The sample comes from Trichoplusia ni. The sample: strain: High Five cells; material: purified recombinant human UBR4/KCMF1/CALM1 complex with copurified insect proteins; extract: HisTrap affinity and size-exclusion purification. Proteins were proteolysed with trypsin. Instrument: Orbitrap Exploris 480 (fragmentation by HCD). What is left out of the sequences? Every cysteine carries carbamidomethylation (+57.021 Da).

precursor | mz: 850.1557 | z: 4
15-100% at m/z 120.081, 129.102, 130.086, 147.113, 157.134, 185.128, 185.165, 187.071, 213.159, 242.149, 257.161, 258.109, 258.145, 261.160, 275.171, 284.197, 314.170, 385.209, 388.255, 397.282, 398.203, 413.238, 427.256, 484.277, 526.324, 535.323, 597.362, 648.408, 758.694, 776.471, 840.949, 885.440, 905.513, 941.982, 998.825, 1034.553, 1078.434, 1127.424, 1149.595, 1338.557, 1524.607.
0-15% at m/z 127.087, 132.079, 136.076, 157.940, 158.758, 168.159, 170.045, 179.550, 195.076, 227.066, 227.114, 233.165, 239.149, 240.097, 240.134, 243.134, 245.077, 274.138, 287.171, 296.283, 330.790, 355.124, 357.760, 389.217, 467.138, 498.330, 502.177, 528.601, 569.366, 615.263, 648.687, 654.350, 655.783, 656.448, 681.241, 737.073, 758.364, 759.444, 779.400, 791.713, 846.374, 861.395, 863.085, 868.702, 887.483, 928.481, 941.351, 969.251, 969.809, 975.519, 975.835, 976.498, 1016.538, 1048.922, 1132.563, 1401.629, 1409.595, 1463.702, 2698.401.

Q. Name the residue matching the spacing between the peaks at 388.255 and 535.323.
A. The distance between the peaks is 147.068, which fits the residue mass of phenylalanine (F), 147.068.

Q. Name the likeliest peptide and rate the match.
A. VLALEAPTAQPHNDCGPYGEQDEEQIFIQK
Assignment confidence: 0.99
Not ruled out: none in contention

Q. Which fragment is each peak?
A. 120.081 F immonium; 129.102 y1-H2O; 130.086 y1-NH3; 136.076 Y immonium; 147.113 y1; 157.134 LA-CO internal; 185.128 LA internal; 185.165 a2; 187.071 GE internal; 213.159 b2; 227.066 DE-H2O internal; 233.165 IF-CO internal; 240.097 EQ-H2O internal; 242.149 QI internal; 243.134 LE internal; 245.077 DE internal; 257.161 y2-H2O; 258.109 EQ internal; 258.145 y2-NH3; 261.160 IF internal; 275.171 y2; 284.197 b3; 314.170 ALE internal; 385.209 ALEA internal; 388.255 y3; 389.217 QIF internal; 397.282 b4; 398.203 PTAQ internal; 427.256 LALE internal; 498.330 a5; 502.177 EQDE internal; 526.324 b5; 535.323 y4; 569.366 a6; 597.362 b6; 648.408 y5; 681.241 PHNDCG internal; 759.444 y6-NH3; 776.471 y6; 905.513 y7; 1016.538 y8-H2O; 1034.553 y8; 1132.563 y9-NH3; 1463.702 y12

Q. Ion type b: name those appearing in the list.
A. b2, b3, b4, b5 and b6.

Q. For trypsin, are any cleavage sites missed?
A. The peptide contains none.

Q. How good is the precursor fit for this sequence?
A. Error +0.1 ppm vs. calculated m/z 850.1556.